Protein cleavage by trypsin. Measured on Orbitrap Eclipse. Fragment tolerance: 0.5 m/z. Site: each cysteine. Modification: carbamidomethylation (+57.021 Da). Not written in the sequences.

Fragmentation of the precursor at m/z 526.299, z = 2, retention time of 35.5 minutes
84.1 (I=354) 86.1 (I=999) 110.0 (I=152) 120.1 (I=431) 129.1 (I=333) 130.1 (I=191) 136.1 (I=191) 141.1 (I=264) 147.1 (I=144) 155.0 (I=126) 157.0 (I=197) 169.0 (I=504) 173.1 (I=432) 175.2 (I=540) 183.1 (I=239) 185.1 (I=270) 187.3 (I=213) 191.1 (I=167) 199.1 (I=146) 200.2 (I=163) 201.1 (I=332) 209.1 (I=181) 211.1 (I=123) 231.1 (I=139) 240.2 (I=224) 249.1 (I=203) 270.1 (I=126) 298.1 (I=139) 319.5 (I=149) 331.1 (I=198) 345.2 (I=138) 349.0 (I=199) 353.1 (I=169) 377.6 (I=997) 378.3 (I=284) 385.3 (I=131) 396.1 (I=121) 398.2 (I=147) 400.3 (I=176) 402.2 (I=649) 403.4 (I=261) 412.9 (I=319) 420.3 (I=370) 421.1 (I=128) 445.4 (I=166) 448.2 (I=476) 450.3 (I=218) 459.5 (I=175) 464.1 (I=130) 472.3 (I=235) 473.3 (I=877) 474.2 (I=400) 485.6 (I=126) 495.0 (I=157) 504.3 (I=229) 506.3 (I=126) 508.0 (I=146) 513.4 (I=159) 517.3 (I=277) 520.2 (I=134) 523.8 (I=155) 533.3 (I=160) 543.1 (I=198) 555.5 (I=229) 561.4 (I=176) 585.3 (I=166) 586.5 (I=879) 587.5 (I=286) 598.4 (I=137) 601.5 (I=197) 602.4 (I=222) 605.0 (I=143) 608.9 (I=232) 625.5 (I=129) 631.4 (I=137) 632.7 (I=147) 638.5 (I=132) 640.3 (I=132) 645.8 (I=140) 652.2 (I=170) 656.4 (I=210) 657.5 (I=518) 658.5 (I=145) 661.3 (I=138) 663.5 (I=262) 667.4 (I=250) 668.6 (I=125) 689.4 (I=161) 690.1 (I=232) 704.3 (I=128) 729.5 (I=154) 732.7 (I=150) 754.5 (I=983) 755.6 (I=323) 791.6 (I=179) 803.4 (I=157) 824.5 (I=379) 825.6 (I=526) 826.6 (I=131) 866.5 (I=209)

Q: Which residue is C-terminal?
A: Arginine, R.

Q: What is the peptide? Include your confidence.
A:
* EPAPALAAVGR 0.99

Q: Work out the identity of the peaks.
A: imm(L/I) at 86.1; y1 at 175.2; a2 at 199.1; b2-H2O at 209.1; a3 at 270.1; b3 at 298.1; y4-NH3 at 385.3; y4 at 402.2; y5 at 473.3; precursor-H2O^2+ at 517.3; y6 at 586.5; y6 isotope at 587.5; y7 at 657.5; y7 isotope at 658.5; y8 at 754.5; y8 isotope at 755.6; y9 at 825.6; y9 isotope at 826.6

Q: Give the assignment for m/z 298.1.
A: m/z 298.1, ion b3, the first 3 residues (EPA), charge 1+.

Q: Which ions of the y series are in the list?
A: y1, y4, y5, y6, y7, y8 and y9.

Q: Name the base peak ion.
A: m/z 86.1 is identified as imm(L/I), representing the immonium ion of leucine or isoleucine.

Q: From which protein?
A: Uncharacterized protein (TGME49_214600, S8G4F0), residues 2863 to 2873.